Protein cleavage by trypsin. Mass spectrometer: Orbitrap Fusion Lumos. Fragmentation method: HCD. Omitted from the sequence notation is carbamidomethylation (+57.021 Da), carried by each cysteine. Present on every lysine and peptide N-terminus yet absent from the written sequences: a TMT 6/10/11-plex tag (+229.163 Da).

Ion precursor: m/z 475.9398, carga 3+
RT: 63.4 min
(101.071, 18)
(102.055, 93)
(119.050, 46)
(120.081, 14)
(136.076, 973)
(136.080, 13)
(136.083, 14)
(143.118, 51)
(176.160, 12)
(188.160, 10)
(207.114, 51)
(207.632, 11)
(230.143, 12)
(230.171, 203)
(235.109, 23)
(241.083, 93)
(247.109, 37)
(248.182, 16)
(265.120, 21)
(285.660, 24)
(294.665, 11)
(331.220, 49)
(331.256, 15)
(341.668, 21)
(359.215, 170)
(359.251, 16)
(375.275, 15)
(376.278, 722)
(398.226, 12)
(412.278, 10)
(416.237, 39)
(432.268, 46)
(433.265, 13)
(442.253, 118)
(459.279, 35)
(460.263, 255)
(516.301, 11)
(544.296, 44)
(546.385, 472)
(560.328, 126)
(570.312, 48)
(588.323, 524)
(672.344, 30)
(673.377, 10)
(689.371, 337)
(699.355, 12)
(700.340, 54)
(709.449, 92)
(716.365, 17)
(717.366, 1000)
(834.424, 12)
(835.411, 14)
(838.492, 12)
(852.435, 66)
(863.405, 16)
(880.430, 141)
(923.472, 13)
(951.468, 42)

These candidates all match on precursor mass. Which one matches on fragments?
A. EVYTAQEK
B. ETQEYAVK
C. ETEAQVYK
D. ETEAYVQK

Select B (ETQEYAVK).

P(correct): 99%
Peak assignments: y1 = 376.278, y3 = 546.385, y4 = 709.449, y5 = 838.492, b1 = 359.215, b2 = 460.263, b3 = 588.323, b4 = 717.366, b5 = 880.430, b6 = 951.468, y1-NH3 = 359.251, b2-H2O = 442.253, b3-H2O = 570.312, b4-H2O = 699.355, b4-NH3 = 700.340, b5-NH3 = 863.405, a1 = 331.220, a2 = 432.268, a3 = 560.328, a4 = 689.371, a5 = 852.435, a6 = 923.472, internal YA-CO = 207.114, internal YA = 235.109, imm. Q = 101.071, imm. E = 102.055, imm. Y = 136.076, whole tag = 230.171